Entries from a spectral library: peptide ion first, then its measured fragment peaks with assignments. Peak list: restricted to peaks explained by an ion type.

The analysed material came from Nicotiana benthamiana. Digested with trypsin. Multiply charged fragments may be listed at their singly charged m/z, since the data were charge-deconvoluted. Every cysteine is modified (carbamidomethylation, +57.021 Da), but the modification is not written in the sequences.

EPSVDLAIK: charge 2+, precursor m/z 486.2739
559.345 ... 999 "y5"
745.445 ... 824 "y7"
147.113 ... 594 "y1"
129.102 ... 565 "y1-H2O"
209.092 ... 509 "b2-H2O"
658.412 ... 331 "y6"
260.197 ... 322 "y2"
130.086 ... 247 "y1-NH3"
300.155 ... 225 "internal DLA"
102.055 ... 209 "a1"
331.233 ... 183 "y3"
842.498 ... 174 "y8"
510.219 ... 165 "b5-H2O"
444.319 ... 164 "y4"
199.108 ... 116 "a2"
286.139 ... 110 "a3"
227.103 ... 99 "b2"
ID confidence: confident

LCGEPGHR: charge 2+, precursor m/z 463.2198
652.315 ... 999 "y6"
466.251 ... 856 "y4"
812.344 ... 793 "y7"
175.119 ... 386 "y1"
274.122 ... 212 "b2"
133.043 ... 175 "Imm-C(cam)"
246.127 ... 126 "a2"
795.319 ... 125 "y7-NH3"
347.101 ... 97 "internal CGE"
110.071 ... 76 "Imm-H"
331.145 ... 61 "b3"
112.087 ... 57 "Imm-R-NH3"
233.631 ... 35 "y4++"
ID confidence: confident

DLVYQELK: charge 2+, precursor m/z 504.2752
201.123 ... 999 "a2"
680.361 ... 651 "y5"
779.429 ... 635 "y6"
229.118 ... 464 "b2"
517.298 ... 126 "y4"
136.076 ... 106 "Imm-Y"
421.171 ... 99 "internal YQE"
147.113 ... 86 "y1"
129.102 ... 83 "y1-H2O"
260.197 ... 79 "y2"
292.129 ... 78 "internal YQ"
520.239 ... 68 "internal VYQE"
389.238 ... 63 "y3"
500.271 ... 62 "y4-NH3"
371.228 ... 55 "y3-H2O"
185.165 ... 54 "internal LV-CO"
130.086 ... 43 "y1-NH3"
328.187 ... 41 "b3"
391.198 ... 38 "internal VYQ"
258.108 ... 34 "internal QE"
499.287 ... 33 "y4-H2O"
101.071 ... 33 "Imm-Q"
534.255 ... 31 "internal YQEL"
213.160 ... 24 "internal LV"
102.055 ... 16 "Imm-E"
ID confidence: confident

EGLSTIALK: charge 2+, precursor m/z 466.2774
632.398 ... 999 "y6"
147.113 ... 686 "y1"
331.234 ... 468 "y3"
545.365 ... 449 "y5"
260.197 ... 402 "y2"
129.102 ... 389 "y1-H2O"
444.318 ... 338 "y4"
130.086 ... 297 "y1-NH3"
187.071 ... 189 "b2"
169.061 ... 188 "b2-H2O"
102.055 ... 187 "a1"
373.208 ... 153 "internal STIA"
282.145 ... 152 "b3-H2O"
802.502 ... 126 "y8"
745.481 ... 118 "y7"
369.177 ... 85 "b4-H2O"
286.176 ... 60 "internal TIA"
302.171 ... 59 "internal LST"
ID confidence: confident